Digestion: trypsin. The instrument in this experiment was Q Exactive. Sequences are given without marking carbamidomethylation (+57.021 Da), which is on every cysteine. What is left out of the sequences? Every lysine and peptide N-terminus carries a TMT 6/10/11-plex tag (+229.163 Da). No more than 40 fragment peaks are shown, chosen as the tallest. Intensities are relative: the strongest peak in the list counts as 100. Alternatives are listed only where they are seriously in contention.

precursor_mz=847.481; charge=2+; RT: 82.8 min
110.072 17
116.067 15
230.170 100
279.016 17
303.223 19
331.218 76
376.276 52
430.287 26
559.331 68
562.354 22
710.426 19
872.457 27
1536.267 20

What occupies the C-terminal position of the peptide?
Residue: lysine (K).

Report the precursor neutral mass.
Applying (m/z − 1.00728) × 2 yields 1692.947 Da.

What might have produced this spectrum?
TVEPTDLFWK [99%]

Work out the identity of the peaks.
230.170 → cleaved tag
331.218 → b(1)
559.331 → b(3)
376.276 → y(1)
872.457 → b(6)
430.287 → b(2)
562.354 → y(2)
303.223 → a(1)

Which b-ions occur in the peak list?
b1, b2, b3 and b6.

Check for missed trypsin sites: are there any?
No.